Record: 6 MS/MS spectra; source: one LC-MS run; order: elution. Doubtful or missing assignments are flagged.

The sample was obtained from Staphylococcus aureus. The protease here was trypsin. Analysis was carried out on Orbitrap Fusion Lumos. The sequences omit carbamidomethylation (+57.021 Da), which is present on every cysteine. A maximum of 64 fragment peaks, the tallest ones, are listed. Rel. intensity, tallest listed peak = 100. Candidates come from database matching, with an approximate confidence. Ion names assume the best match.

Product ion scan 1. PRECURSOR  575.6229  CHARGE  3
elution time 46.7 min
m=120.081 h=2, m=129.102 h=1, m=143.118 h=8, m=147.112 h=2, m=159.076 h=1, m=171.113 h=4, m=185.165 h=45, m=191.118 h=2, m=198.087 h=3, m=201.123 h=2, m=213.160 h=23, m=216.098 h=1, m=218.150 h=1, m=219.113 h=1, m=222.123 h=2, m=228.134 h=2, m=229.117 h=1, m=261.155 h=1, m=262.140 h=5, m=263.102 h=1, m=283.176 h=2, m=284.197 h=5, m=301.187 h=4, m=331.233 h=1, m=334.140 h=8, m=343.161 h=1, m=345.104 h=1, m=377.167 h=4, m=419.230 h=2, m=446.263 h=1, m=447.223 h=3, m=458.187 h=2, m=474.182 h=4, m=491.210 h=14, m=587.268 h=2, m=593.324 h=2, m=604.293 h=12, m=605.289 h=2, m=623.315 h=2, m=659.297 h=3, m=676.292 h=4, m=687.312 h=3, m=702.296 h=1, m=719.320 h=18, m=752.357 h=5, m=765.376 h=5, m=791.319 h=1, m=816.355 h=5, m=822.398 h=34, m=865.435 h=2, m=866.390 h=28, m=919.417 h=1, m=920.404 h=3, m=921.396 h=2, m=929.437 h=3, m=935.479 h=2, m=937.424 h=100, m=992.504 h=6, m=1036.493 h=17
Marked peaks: 687.312 = y5, 816.355 = y6 +E, 929.437 = y7 +I, 171.113 = b2 +AV, 623.315 = y5-CH4SO, 752.357 = y6-CH4SO, 143.118 = a2
ID: AVAGEGPTLIETM[Oxidation]TYR (0.90)
Theoretical neutral mass: 1723.8451 Da; Protein match: Pyruvate dehydrogenase E1 component subunit alpha (pdhA, P60089); Residues: 254-269; Organism: Staphylococcus aureus; Precursor neutral mass: 1723.847 Da
Looks chimeric with: IVAFDINDDK [z=2] - 147.112 = y1, 213.160 = b2, 262.140 = y2, 284.197 = b3, 377.167 = y3, 491.210 = y4, 604.293 = y5, 719.320 = y6, 866.390 = y7, 937.424 = y8, 1036.493 = y9

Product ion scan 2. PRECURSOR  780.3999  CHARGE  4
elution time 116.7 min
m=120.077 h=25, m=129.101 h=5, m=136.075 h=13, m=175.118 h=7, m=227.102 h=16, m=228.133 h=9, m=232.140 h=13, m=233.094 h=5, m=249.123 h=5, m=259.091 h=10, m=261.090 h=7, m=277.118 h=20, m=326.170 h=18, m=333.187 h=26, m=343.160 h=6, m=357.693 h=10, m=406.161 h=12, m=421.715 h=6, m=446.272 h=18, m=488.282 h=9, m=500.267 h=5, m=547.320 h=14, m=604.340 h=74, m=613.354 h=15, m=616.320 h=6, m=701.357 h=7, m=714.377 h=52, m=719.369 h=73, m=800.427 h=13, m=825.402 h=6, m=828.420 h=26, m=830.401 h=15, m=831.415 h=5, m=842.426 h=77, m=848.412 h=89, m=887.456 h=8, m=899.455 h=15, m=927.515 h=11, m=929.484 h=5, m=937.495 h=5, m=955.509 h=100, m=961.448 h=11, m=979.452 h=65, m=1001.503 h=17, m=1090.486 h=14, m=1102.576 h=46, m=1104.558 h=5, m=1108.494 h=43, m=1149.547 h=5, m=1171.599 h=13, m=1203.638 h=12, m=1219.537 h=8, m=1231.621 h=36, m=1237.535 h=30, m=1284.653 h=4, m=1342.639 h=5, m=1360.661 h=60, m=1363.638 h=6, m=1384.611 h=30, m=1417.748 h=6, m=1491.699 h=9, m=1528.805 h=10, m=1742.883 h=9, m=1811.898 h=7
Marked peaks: 175.118 = y1 +R, 488.282 = y4 +ALE, 714.377 = y6 +PE, 357.693 = y6++, 828.420 = y7 +N, 899.455 = y8 +A, 1149.547 = y10 +SY, 1363.638 = y12 +VD, 1491.699 = y13 +Q, 228.133 = b2 +IN, 1528.805 = b14, 830.401 = y15-H2O++, 136.075 = imm Y
ID: INPEVPVDLVIDHSVQVDSYANPEALER (0.90)
Theoretical neutral mass: 3117.5619 Da; Protein match: Aconitate hydratase A (acnA, P63433); Residues: 117-144; Organism: Staphylococcus aureus; Precursor neutral mass: 3117.570 Da
Looks chimeric with: LGGYDAVGPVLQGLNSPVNDLSR [z=3] - 800.427 = y7, 887.456 = y8, 1001.503 = y9, 1171.599 = y11

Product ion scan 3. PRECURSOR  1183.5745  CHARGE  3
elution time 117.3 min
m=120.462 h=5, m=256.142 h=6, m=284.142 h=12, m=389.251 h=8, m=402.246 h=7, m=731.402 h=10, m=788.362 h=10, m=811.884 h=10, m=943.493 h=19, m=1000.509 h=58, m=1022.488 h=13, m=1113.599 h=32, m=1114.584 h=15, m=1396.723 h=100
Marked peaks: 389.251 = y3 +LTR, 731.402 = y6 +VQD, 943.493 = y8 +PD, 1000.509 = y9 +G, 1113.599 = y10 +L, 1396.723 = y12 +PW, 1022.488 = b9, 256.142 = internal PW-CO, 284.142 = internal PW
ID: EQSNIEHIAIGWQSEGNTGTPWLGPDVQDLTR (0.60)
Precursor neutral mass: 3547.702 Da

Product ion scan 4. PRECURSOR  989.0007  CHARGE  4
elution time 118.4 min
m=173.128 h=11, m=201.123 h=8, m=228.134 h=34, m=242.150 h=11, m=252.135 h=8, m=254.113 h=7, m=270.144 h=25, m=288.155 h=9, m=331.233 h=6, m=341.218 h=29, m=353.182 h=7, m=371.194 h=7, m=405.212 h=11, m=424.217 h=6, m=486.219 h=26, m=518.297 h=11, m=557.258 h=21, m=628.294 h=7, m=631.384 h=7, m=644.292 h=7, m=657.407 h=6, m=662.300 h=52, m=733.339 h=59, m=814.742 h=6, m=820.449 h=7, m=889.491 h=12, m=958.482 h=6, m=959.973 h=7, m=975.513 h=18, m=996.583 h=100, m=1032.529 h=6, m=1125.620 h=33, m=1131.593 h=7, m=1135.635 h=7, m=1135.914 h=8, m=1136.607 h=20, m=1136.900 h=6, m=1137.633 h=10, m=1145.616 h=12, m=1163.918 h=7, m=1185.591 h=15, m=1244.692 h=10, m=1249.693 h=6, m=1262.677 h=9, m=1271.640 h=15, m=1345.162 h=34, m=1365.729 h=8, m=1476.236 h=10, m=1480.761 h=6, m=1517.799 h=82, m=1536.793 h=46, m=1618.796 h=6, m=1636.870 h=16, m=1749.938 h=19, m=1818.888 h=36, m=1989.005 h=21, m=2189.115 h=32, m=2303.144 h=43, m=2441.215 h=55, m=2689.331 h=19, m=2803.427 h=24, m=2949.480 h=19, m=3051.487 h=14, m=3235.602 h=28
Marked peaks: 657.407 = y6, 996.583 = y9 +PIE, 1125.620 = y10 +E, 1262.677 = y11 +H, 1517.799 = y14 +GPT, 1818.888 = y17 +GED, 1989.005 = y19 +AV, 2189.115 = y21 +SI, 2441.215 = y23 +HD, 1271.640 = y24++ +T, 2689.331 = y25 +F, 1345.162 = y25++, 2949.480 = y27 +FI, 3235.602 = y30 +NAT, 1135.914 = y32+++ +GL, 201.123 = b2 +LS, 288.155 = b3 +S, 1244.692 = y11-H2O, 270.144 = b3-H2O, 2303.144 = b22-H2O, 173.128 = a2, 228.134 = internal LN, 242.150 = internal QL, 341.218 = internal IAVG, 353.182 = internal IEQ-H2O, 371.194 = internal IEQ
ID: LSSIM[Oxidation]GLNATFIFTHDSIAVGEDGPTHEPIEQLAGLR (0.90)
Theoretical neutral mass: 3951.9677 Da; Protein match: Transketolase (tkt, P66962); Residues: 446-482; Organism: Staphylococcus aureus; Precursor neutral mass: 3951.974 Da

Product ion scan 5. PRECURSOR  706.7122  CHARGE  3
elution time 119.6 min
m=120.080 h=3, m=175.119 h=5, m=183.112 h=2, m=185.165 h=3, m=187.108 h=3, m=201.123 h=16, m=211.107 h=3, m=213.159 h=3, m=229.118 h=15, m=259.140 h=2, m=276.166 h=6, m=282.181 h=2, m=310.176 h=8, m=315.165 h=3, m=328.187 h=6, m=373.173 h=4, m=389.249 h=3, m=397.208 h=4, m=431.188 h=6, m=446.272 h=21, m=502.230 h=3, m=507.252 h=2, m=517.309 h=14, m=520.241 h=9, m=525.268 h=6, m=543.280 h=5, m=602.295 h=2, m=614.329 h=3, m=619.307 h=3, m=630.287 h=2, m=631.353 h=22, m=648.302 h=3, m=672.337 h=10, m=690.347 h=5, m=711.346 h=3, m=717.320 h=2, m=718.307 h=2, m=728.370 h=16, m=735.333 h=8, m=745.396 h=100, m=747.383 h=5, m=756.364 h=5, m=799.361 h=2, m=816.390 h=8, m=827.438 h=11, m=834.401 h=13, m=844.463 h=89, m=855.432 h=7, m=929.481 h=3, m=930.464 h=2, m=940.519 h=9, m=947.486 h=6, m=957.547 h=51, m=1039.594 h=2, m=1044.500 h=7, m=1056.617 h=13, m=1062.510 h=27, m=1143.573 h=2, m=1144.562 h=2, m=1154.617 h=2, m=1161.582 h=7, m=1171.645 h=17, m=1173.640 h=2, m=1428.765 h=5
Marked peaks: 175.119 = y1 +R, 276.166 = y2 +T, 389.249 = y3 +I, 446.272 = y4 +G, 517.309 = y5 +A, 631.353 = y6 +N, 745.396 = y7 +N, 844.463 = y8 +V, 957.547 = y9 +L, 1056.617 = y10 +V, 1171.645 = y11 +D, 229.118 = b2 +EV, 328.187 = b3 +V, 543.280 = b5 +SQ, 690.347 = b6 +F, 834.401 = b8 +GS, 947.486 = b9 +L, 1062.510 = b10 +D, 1161.582 = b11 +V, 259.140 = y2-NH3, 614.329 = y6-NH3, 728.370 = y7-NH3, 827.438 = y8-NH3, 940.519 = y9-NH3, 1039.594 = y10-NH3, 1154.617 = y11-NH3, 211.107 = b2-H2O, 310.176 = b3-H2O, 397.208 = b4-H2O, 525.268 = b5-H2O, 672.337 = b6-H2O, 816.390 = b8-H2O, 929.481 = b9-H2O, 930.464 = b9-NH3, 1044.500 = b10-H2O, 1143.573 = b11-H2O, 1144.562 = b11-NH3, 201.123 = a2, 185.165 = internal VL-CO, 187.108 = internal VS, 213.159 = internal VL, 315.165 = internal VSQ, 373.173 = internal GSLD, 120.080 = imm F
ID: EVVSQFGSLDVLVNNAGITR (0.99)
Theoretical neutral mass: 2117.1117 Da; Protein match: 3-oxoacyl-[acyl-carrier-protein] reductase FabG (fabG, P0A0H9); Residues: 75-94; Organism: Staphylococcus aureus; Precursor neutral mass: 2117.115 Da

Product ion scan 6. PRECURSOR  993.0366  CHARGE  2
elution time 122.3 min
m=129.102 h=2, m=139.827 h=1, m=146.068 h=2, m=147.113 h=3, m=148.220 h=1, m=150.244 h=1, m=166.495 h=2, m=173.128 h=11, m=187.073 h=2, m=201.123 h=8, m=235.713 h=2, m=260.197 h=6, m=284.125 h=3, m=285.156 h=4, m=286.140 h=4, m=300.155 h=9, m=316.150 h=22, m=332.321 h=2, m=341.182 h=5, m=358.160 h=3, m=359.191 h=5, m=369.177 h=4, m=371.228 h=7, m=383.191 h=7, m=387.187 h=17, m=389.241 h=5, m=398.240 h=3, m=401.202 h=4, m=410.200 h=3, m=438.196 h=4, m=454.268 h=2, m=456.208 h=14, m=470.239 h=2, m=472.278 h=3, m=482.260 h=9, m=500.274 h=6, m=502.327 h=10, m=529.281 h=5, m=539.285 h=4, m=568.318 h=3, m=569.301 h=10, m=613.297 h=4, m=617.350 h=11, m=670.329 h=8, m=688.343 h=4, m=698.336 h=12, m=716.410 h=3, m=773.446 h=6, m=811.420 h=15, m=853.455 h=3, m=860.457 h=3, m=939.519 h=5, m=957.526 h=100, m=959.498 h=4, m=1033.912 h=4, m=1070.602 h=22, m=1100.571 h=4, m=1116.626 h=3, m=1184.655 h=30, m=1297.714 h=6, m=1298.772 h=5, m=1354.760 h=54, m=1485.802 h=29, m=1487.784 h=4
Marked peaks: 147.113 = y1 +K, 260.197 = y2 +I, 389.241 = y3 +E, 502.327 = y4 +I, 617.350 = y5 +D, 716.410 = y6 +V, 773.446 = y7 +G, 860.457 = y8 +S, 957.526 = y9 +P, 1070.602 = y10 +L, 1184.655 = y11 +N, 1297.714 = y12 +L, 1354.760 = y13 +G, 1485.802 = y14 +M, 201.123 = b2 +TV, 316.150 = b3 +D, 387.187 = b4 +A, 500.274 = b5 +L, 688.343 = b7 +MG, 129.102 = y1-H2O, 371.228 = y3-H2O, 939.519 = y9-H2O, 369.177 = b4-H2O, 482.260 = b5-H2O, 613.297 = b6-H2O, 670.329 = b7-H2O, 173.128 = a2, 359.191 = a4, 472.278 = a5, 187.073 = internal DA, 285.156 = internal GLN, 286.140 = internal VDA, 300.155 = internal DAL, 341.182 = internal PSGV, 358.160 = internal DIE, 398.240 = internal GLNL, 456.208 = internal PSGVD
ID: TVDALMGLNLPSGVDIEIK (0.99)
Theoretical neutral mass: 1984.0551 Da; Protein match: Small ribosomal subunit protein uS10 (rpsJ, Q931G5); Residues: 83-101; Organism: Staphylococcus aureus; Precursor neutral mass: 1984.059 Da